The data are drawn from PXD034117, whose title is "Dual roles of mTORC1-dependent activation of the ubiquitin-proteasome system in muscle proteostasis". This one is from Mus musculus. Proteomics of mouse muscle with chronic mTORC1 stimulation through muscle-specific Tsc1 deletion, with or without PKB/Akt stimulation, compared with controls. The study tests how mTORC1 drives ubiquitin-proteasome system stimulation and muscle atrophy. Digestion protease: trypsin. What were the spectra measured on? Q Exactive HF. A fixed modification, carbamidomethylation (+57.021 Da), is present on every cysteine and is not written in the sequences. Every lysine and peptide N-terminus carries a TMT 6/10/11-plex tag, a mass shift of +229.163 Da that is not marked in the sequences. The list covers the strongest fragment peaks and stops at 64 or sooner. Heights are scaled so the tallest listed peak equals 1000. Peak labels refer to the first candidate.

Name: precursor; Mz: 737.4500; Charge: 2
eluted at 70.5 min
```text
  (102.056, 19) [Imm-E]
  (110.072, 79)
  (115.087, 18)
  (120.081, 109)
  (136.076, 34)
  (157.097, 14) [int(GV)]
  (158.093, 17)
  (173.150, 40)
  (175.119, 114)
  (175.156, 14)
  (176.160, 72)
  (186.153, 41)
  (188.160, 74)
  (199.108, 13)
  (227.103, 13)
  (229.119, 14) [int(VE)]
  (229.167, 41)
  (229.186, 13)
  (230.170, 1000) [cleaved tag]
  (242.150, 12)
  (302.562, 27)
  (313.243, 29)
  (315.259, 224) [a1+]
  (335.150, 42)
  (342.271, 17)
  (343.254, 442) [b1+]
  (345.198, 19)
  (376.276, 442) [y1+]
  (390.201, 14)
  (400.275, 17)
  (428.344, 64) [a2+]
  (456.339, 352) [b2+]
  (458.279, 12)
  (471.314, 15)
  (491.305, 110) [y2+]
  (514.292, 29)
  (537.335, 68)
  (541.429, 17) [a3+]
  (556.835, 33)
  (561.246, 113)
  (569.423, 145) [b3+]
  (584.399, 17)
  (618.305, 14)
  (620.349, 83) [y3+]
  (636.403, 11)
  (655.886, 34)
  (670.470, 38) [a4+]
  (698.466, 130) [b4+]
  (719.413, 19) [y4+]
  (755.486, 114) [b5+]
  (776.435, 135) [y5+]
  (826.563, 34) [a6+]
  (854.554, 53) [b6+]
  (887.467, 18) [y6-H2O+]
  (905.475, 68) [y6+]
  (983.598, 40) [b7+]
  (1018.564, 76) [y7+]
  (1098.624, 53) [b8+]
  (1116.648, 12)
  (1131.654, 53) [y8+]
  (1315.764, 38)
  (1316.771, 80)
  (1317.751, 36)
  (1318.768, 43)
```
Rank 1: LLLEGVEN(deam)K (very high)
Mods: deamidation on N8
Chemical formula: C61[13C]8H118N12[15N]2O20
Theoretical neutral mass: 1472.8856 Da
Mass error: -0.1 ppm
Matched intensity: 72%
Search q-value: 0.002
Source protein: Long-chain-fatty-acid--CoA ligase 1 (Acsl1, P41216)
Protein's organism: Mus musculus
Neutral mass: 1472.885 Da
Stretches of unproven order: none